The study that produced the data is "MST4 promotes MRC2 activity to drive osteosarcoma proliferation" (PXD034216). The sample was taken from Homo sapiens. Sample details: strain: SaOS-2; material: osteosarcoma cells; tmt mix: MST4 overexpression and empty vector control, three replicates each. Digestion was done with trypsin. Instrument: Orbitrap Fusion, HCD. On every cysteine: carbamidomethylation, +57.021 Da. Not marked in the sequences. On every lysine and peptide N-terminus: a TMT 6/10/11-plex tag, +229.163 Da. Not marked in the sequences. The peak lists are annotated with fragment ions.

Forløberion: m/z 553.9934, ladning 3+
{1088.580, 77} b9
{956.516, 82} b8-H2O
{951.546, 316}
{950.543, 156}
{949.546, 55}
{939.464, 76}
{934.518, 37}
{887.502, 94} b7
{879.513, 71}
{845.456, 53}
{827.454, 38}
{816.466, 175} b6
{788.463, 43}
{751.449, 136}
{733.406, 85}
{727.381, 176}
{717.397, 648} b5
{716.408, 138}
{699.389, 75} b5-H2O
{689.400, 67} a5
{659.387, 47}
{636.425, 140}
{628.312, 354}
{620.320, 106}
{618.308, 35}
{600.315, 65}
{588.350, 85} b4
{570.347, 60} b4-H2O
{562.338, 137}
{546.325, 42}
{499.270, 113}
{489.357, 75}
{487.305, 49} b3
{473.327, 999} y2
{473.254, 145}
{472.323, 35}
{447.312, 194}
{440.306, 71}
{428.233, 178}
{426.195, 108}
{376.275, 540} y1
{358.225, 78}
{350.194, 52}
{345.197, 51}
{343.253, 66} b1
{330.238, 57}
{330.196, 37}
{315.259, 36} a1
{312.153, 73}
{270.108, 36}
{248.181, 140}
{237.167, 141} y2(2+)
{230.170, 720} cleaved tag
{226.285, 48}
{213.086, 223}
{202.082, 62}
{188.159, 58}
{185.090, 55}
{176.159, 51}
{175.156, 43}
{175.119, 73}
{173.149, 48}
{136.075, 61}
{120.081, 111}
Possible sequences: {"LGSTEVASNVPK": "near certain"}
Formula: C67[13C]8H128N16[15N]2O23
Error: -1.5 ppm
Matched intensity: 46%
From protein: YTH domain-containing family protein 2 (YTHDF2, Q9Y5A9)
Location: 194-205